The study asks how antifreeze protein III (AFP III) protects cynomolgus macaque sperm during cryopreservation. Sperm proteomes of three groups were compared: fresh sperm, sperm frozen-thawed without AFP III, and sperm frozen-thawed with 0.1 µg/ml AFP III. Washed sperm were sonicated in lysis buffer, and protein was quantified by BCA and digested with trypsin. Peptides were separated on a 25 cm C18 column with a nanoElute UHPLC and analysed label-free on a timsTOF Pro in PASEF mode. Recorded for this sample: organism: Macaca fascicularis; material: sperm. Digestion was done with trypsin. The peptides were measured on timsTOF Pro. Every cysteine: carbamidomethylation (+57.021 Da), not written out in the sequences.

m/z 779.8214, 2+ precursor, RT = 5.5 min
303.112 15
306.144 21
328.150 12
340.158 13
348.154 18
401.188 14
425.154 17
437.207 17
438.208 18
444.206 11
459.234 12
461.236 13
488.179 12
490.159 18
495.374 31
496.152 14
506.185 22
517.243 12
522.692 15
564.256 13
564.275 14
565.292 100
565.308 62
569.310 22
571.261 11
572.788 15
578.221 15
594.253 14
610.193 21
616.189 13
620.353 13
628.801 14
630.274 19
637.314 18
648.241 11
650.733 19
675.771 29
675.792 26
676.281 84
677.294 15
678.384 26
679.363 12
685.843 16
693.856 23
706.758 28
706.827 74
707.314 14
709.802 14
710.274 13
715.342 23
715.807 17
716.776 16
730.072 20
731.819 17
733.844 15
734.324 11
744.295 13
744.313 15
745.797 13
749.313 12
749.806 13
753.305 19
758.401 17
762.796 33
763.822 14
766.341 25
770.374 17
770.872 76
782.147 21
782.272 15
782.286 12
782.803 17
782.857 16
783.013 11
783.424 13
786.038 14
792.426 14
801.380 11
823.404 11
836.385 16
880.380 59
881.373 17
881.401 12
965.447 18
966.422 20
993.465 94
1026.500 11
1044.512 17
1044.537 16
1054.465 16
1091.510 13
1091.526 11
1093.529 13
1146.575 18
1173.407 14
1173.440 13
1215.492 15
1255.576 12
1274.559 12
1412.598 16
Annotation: b(3)-H2O at 328.150 | b(4)-H2O at 488.179 | b(4) at 506.185 | y(5) at 620.353 | y(11)^2 at 675.792 | y(12)^2 at 744.313 | y(8) at 966.422
Plausible peptides:
1) AHHCSACDSCILK - 90%
PTMs: only the fixed ones | Formula: C61H99N21O21S3 | Precursor mass error: -13.1 ppm | Intensity explained: 6% | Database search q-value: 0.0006 | Observed mass: 1557.628 Da | Residues whose order the peaks leave open: H3-C4, A6-D8, S9-K13